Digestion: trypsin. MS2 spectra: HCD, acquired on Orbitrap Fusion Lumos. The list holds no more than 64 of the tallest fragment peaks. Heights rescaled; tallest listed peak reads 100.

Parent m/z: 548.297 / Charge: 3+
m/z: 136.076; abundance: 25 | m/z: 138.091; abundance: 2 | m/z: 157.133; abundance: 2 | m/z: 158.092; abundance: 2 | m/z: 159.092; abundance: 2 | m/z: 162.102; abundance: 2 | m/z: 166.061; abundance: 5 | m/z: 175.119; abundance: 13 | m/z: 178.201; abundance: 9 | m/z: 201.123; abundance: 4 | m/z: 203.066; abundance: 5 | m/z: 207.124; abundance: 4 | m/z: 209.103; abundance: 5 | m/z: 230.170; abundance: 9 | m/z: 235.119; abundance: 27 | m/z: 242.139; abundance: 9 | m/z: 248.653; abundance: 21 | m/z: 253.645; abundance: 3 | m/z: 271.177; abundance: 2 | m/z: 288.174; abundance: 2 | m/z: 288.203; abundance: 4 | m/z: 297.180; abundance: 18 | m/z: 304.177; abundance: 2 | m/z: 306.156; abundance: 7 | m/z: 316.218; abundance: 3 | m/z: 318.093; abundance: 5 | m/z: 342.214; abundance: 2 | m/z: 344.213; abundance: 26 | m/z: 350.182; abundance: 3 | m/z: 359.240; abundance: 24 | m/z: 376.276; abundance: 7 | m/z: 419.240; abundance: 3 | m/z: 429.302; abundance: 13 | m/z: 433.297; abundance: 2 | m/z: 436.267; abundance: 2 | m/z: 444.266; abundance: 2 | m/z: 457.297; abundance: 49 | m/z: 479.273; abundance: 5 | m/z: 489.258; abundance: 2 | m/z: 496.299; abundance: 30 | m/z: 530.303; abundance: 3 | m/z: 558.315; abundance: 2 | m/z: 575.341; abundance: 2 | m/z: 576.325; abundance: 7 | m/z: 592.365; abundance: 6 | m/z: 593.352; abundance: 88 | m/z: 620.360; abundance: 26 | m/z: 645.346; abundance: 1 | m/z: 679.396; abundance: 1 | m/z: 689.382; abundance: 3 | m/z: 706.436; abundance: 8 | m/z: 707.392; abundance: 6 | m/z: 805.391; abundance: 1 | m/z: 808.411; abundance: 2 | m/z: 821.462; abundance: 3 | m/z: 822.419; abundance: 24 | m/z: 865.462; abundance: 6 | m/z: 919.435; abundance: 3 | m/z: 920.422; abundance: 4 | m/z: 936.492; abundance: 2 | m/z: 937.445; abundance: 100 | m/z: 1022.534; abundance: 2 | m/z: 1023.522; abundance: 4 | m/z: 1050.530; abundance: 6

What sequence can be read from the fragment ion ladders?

The 3+ precursor ion, m/z 548.297, has neutral mass 1641.869 Da.

y series (read from the C-terminus; start 19.018, water plus a proton):
y1 175.119: +156.101 = R
y2 288.203: +113.084 = L/I
y3 359.240: +71.037 = A
y4 496.299: +137.059 = H
y5 593.352: +97.053 = P
y6 706.436: +113.084 = L/I
y7 821.462: +115.026 = D
y8 936.492: +115.030 = D
y9 1023.522: +87.030 = S
Remainder from the last y ion to MH+: 619.35 = a stretch that the mass alone does not identify

Starting from a proton (1.007), the b series reads from the N-terminus:
b1 344.213: +343.206 = N with the terminal +229.16
b2 457.297: +113.084 = L/I
b3 620.360: +163.063 = Y
b4 707.392: +87.032 = S
b5 822.419: +115.027 = D
b6 937.445: +115.026 = D
b7 1050.530: +113.085 = L/I

Answer: the peptide is (+229.16)-NLYSDDIPHALR, with calculated mass 1641.868 Da. The mass differences alone cannot distinguish L from I.

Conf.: high
Peak labels: 136.08: imm(Y); 158.09: y1-NH3; 175.12: y1; 203.07: internal SD; 207.12: internal PH-CO; 209.10: internal HA; 230.17: tag ion; 235.12: internal PH; 248.65: y4++; 271.18: y2-NH3; 288.20: y2; 297.18: y5++; 306.16: internal PHA; 316.22: a1; 318.09: internal SDD; 342.21: y3-NH3; 344.21: b1; 359.24: y3; 419.24: internal IPHA; 429.30: a2; 457.30: b2; 479.27: y4-NH3; 496.30: y4; 576.33: y5-NH3; 592.37: a3; 593.35: y5; 620.36: b3; 679.40: a4; 689.38: b4-H2O; 706.44: y6; 707.39: b4; 805.39: b5-NH3; 821.46: y7; 822.42: b5; 919.44: b6-H2O; 920.42: b6-NH3; 936.49: y8; 937.45: b6; 1022.53: a7; 1023.52: y9; 1050.53: b7